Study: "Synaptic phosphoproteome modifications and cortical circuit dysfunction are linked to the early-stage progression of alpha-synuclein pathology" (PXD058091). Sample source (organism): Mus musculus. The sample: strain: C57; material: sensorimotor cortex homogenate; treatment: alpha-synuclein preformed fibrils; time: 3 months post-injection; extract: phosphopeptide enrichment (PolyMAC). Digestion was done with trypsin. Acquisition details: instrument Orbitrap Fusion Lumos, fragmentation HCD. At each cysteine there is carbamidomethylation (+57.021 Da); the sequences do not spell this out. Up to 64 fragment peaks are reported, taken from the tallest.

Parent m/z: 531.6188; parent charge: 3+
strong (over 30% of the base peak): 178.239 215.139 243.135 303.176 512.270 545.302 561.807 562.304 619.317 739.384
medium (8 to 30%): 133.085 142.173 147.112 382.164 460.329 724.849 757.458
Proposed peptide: ELLDVGNIGHLEQR (prob. 0.99)
Elemental formula: C68H113N21O23
Matched intensity: 66%
Bonds covered: 7 of 13
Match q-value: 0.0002
Source protein: 1-phosphatidylinositol 4,5-bisphosphate phosphodiesterase beta-1 (Plcb1, Q9Z1B3)
Position in protein: 88-101
Organism: Mus musculus
Measured neutral mass: 1591.835 Da
Stretches of unproven order: E1-L2, G6-I8, G9-H10, L11-E12, Q13-R14
Peak identities: 215.139 [a2], 243.135 [b2], 303.176 [y2], 512.270 [y9²⁺], 545.302 [y4], 561.807 [y10²⁺], 562.304 [y10²⁺ isotope], 619.317 [y11²⁺], 739.384 [y6]